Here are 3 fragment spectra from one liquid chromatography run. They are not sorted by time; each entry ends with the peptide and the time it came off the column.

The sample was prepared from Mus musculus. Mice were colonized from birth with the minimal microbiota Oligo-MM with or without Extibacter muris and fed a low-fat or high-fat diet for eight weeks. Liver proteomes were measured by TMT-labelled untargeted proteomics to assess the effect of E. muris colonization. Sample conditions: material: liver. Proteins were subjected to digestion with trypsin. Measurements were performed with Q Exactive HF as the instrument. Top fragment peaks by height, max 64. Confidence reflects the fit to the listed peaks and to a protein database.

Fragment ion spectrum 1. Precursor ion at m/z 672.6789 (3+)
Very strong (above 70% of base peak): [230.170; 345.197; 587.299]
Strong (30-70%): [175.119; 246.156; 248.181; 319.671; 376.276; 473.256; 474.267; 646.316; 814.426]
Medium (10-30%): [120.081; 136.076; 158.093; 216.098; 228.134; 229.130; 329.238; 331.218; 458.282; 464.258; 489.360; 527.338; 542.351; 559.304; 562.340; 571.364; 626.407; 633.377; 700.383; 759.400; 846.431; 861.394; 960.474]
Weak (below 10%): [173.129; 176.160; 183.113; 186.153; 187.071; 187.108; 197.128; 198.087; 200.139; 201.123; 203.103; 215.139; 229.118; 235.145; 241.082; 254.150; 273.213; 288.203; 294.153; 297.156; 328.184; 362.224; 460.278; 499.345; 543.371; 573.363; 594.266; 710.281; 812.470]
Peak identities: 175.119: y1 +R, 246.156: y2 +A, 474.267: y4 +VE, 646.316: y6 +GD, 759.400: y7 +L, 846.431: y8 +S, 960.474: y9 +N, 345.197: b1 +(+229.16)-N(+0.98), 473.256: b2 +Q, 587.299: b3 +N, 700.383: b4 +I, 814.426: b5 +N, 158.093: y1-NH3, 229.130: y2-NH3, 559.304: a3, 173.129: SL-CO internal, 183.113: SL-H2O internal, 200.139: NI-CO internal, 201.123: SL internal, 228.134: NI internal, 229.118: VE internal, 230.170: intact tag
Likeliest peptide: (+229.16)-N(+0.98)QNINLENSLGDVEAR
Estimated confidence: very high
RT (min): 75.2

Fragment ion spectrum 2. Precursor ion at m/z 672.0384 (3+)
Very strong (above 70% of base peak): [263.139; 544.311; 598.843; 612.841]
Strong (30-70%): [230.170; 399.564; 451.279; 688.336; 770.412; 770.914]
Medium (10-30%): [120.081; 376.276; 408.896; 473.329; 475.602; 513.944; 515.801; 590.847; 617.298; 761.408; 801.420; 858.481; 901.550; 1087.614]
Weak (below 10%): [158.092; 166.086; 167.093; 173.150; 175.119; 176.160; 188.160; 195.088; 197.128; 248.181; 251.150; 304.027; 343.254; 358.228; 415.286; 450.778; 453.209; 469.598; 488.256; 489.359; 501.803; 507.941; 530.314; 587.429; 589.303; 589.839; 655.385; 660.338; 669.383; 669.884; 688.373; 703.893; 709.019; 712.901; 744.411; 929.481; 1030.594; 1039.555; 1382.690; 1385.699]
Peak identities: 166.086: y1 +F, 263.139: y2 +P, 587.429: b1 +(+229.16)-K(+229.16), 901.550: b4 +AQD, 451.279: b4^2+, 1030.594: b5 +E, 515.801: b5^2+, 1087.614: b6 +G, 544.311: b6^2+, 612.841: b7^2+ +H, 669.383: b8^2+ +L, 712.901: b9^2+ +S, 770.412: b10^2+ +D, 703.893: b9-H2O^2+, 761.408: b10-H2O^2+, 167.093: GH-CO internal, 195.088: GH internal, 197.128: VP internal, 251.150: HL internal, 453.209: HLSD internal, 120.081: F immonium, 230.170: intact tag, 669.884: b8^2+ iso1, 770.914: b10^2+ iso1
Likeliest peptide: (+229.16)-K(+229.16)AQDEGHLSDIVPF
Estimated confidence: very high
RT (min): 76.0

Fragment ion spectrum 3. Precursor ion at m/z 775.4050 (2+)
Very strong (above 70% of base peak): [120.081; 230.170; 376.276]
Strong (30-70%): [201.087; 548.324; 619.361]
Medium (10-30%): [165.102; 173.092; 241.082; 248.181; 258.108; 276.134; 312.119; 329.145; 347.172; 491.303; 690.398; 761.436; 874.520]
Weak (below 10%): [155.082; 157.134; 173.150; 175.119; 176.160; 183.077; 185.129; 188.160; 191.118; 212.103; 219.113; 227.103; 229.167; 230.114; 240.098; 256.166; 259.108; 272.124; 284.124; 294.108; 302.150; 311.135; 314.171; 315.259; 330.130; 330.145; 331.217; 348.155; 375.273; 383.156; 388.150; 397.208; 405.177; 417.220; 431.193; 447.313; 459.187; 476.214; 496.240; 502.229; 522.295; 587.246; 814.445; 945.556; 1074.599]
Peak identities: 376.276: y1 +K(+229.16), 491.303: y2 +D, 548.324: y3 +G, 619.361: y4 +A, 690.398: y5 +A, 761.436: y6 +A, 874.520: y7 +L, 945.556: y8 +A, 1074.599: y9 +E, 201.087: b2 +EA, 348.155: b3 +F, 476.214: b4 +Q, 183.077: b2-H2O, 330.145: b3-H2O, 459.187: b4-NH3, 587.246: b5-H2O, 173.092: a2, 157.134: AL-CO internal, 185.129: AL internal, 191.118: AF-CO internal, 219.113: AF internal, 230.114: QE-CO internal, 240.098: QE-H2O internal, 256.166: ALA internal, 258.108: QE internal, 276.134: FQ internal, 311.135: QEA-H2O internal, 314.171: EAL internal, 329.145: QEA internal, 347.172: AFQ internal, 405.177: FQE internal, 120.081: F immonium, 230.170: intact tag
Likeliest peptide: EAFQEALAAAGDK(+229.16)
Estimated confidence: very high
RT (min): 70.3